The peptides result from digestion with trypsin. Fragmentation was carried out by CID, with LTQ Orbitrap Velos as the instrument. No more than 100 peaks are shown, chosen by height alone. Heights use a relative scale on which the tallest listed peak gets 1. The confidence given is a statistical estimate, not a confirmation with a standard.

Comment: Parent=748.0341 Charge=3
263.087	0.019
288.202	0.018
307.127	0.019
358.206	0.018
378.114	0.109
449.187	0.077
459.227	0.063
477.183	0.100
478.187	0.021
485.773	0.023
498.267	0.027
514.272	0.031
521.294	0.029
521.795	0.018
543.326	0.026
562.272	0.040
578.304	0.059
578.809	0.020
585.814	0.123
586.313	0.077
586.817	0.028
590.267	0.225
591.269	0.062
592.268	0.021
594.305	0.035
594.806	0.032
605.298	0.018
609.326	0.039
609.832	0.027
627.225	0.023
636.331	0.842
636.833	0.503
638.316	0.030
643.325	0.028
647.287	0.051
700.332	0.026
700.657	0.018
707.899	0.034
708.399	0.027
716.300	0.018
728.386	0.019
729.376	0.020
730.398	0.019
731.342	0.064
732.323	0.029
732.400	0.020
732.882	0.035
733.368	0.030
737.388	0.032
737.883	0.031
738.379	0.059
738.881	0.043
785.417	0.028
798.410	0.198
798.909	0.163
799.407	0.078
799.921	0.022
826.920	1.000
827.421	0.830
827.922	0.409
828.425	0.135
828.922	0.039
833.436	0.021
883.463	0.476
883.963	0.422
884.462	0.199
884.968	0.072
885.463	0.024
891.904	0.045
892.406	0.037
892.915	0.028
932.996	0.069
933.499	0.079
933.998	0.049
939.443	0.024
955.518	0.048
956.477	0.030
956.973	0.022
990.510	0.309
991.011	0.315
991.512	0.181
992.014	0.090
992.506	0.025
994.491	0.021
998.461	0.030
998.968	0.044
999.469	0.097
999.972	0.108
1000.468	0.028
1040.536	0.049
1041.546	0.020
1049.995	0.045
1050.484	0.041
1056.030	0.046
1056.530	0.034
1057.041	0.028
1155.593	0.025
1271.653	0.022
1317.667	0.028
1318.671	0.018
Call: MMDVLGNPVDEAGPITAEARR
Confidence in the match: 0.99
Also possible: n/a
Modifications: none; Formula: C93H156N28O32S2; Monoisotopic mass: 2241.0882 Da; Bond coverage: 10 of 20; Observed mass: 2241.080 Da; Order taken from the database: N7-V9, G13-R21
Identified fragments: 826.920 = y16++; 827.421 = y16++ isotope; 883.463 = y17++; 883.963 = y17++ isotope; 827.922 = y16++ 2nd isotope; 991.011 = y19++ isotope; 990.510 = y19++; 590.267 = b5; 884.462 = y17++ 2nd isotope; 798.410 = y15++; 991.512 = y19++ 2nd isotope; 798.909 = y15++ isotope; 828.425 = y16++ 3rd isotope; 585.814 = y11++; 378.114 = b3; 477.183 = b4; 992.014 = y19++ 3rd isotope; 933.499 = y18++ isotope; 799.407 = y15++ 2nd isotope; 586.313 = y11++ isotope; 449.187 = a4; 884.968 = y17++ 3rd isotope; 932.996 = y18++; 459.227 = internal MDVL; 591.269 = b5 isotope; 647.287 = b6; 933.998 = y18++ 2nd isotope; 1056.030 = y20++; 562.272 = a5; 732.882 = y14-NH3++; 1056.530 = y20++ isotope; 514.272 = y4-NH3; 521.294 = y10++; 643.325 = y12++; 586.817 = y11++ 2nd isotope; 939.443 = b9-H2O; 485.773 = y9++; 478.187 = b4 isotope; 592.268 = b5 2nd isotope; 263.087 = b2; 521.795 = y10++ isotope